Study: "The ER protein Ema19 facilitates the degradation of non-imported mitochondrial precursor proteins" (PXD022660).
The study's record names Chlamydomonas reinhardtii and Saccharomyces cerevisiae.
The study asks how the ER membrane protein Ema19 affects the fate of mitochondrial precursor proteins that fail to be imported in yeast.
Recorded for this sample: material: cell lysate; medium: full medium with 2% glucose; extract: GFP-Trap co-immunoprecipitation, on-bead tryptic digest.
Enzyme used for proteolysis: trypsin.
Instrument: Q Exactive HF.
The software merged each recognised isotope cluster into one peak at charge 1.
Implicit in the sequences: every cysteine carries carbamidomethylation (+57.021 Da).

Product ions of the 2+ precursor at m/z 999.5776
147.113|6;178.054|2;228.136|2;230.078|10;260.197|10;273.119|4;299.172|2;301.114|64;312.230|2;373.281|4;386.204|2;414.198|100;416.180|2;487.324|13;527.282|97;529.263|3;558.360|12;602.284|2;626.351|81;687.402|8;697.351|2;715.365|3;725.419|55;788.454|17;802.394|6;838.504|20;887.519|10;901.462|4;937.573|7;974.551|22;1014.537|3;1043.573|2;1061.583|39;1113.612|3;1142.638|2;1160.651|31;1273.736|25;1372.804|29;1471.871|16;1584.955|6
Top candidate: (carb)-GEALLVVLVSSVTEANIIK
Confidence: 90%
Other possibilities: none
Formula: C89H156N22O29 | Calculated mass: 1997.1409 Da | Matched intensity: 96% | Bonds covered: 17 of 18 | Source protein: Small ribosomal subunit protein eS12 (RPS12, P48589) | Organism: Saccharomyces cerevisiae
Peak assignments: b(4) 414.198, b(5) 527.282, b(6) 626.351, b(3) 301.114, b(7) 725.419, y(10) 1061.583, y(11) 1160.651, y(13) 1372.804, y(12) 1273.736, y(9) 974.551, b(8) 838.504, y(7) 788.454, y(14) 1471.871, y(4) 487.324, y(5) 558.360, y(8) 887.519, y(2) 260.197, b(2) 230.078, y(6) 687.402, b(9) 937.573, y(1) 147.113, y(15) 1584.955, y(3) 373.281, a(3) 273.119, y(11)-H2O 1142.638, a(4) 386.204, internal-ANI 299.172, internal-TEAN 416.180, internal-NI 228.136, internal-LVV 312.230, y(10)-H2O 1043.573